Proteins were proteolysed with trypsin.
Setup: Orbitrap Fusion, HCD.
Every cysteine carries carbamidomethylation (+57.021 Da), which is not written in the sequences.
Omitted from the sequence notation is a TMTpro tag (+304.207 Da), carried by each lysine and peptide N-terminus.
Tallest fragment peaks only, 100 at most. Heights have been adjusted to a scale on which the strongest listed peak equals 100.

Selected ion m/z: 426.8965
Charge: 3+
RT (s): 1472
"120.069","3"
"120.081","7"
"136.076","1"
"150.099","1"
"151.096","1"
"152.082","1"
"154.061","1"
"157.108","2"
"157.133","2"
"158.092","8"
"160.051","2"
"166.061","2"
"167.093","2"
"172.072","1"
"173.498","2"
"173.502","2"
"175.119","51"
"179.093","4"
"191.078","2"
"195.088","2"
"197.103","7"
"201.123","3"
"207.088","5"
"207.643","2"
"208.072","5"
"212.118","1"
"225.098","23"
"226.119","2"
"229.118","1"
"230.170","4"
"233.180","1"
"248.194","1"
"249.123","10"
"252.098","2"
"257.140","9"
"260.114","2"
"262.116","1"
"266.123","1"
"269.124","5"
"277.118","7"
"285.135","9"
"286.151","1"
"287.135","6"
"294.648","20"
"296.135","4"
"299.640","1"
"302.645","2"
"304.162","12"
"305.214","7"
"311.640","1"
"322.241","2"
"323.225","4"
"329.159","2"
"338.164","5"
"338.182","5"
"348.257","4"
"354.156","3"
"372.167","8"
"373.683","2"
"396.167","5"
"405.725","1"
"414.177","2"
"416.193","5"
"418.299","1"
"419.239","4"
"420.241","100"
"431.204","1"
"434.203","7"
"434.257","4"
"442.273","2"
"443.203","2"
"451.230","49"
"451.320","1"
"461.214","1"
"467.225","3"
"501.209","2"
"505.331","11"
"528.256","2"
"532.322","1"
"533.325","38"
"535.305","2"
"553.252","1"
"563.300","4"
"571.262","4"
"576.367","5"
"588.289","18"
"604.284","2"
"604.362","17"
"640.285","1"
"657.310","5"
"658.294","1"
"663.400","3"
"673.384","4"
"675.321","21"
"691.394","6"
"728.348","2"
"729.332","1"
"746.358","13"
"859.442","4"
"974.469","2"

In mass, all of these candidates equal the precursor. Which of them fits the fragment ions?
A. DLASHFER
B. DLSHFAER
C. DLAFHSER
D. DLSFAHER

Answer: A, DLASHFER. Ion matches (b and y): 15 for A, 7 for B, 11 for C and 7 for D.

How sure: 99%
Explained peaks: [(175.119, "y1"), (304.162, "y2"), (451.230, "y3"), (226.119, "y3²⁺"), (588.289, "y4"), (294.648, "y4²⁺"), (675.321, "y5"), (338.164, "y5²⁺"), (746.358, "y6"), (373.683, "y6²⁺"), (859.442, "y7"), (420.241, "b1"), (533.325, "b2"), (604.362, "b3"), (691.394, "b4"), (157.108, "y1-H2O"), (158.092, "y1-NH3"), (286.151, "y2-H2O"), (287.135, "y2-NH3"), (434.203, "y3-NH3"), (571.262, "y4-NH3"), (657.310, "y5-H2O"), (658.294, "y5-NH3"), (329.159, "y5-H2O²⁺"), (728.348, "y6-H2O"), (729.332, "y6-NH3"), (673.384, "b4-H2O"), (405.725, "b5-H2O²⁺"), (505.331, "a2"), (576.367, "a3"), (663.400, "a4"), (197.103, "internal SH-CO"), (207.088, "internal SH-H2O"), (225.098, "internal SH"), (249.123, "internal FE-CO"), (257.140, "internal HF-CO"), (277.118, "internal FE"), (285.135, "internal HF"), (296.135, "internal ASH"), (354.156, "internal SHF-H2O"), (372.167, "internal SHF"), (396.167, "internal HFE-H2O"), (414.177, "internal HFE"), (443.203, "internal ASHF"), (501.209, "internal SHFE"), (120.081, "imm F"), (305.214, "cleaved tag")]